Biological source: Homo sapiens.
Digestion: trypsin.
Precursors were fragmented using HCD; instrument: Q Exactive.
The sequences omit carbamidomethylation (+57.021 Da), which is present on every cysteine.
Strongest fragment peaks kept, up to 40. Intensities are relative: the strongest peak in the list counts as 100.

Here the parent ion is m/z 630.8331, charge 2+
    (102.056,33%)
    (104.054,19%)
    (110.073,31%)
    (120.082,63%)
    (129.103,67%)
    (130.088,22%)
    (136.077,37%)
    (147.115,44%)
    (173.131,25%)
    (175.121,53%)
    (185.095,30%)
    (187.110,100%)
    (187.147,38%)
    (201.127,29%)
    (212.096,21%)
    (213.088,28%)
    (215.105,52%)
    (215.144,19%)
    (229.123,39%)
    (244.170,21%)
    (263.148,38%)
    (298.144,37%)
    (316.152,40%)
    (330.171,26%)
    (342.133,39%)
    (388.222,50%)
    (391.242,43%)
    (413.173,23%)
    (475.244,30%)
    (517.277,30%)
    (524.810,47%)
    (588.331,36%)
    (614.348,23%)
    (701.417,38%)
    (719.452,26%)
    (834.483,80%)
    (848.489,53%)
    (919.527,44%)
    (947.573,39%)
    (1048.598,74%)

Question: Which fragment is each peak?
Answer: 175.121 y1 +R; 475.244 y3 +YH; 588.331 y4 +L; 701.417 y5 +L; 848.489 y6 +F; 919.527 y7 +A; 213.088 b2 +DP; 342.133 b3 +E; 413.173 b4 +A; 185.095 a2; 298.144 int. PEA; 102.056 immonium E; 110.073 immonium H; 120.082 immonium F; 136.077 immonium Y

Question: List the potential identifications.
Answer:
1. DPEAFLLYHR 99%

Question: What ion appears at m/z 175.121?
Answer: m/z 175.121 is assigned as y1, that is, the last residue (R), charge 1+.

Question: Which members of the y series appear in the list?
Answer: y1, y3, y4, y5, y6 and y7.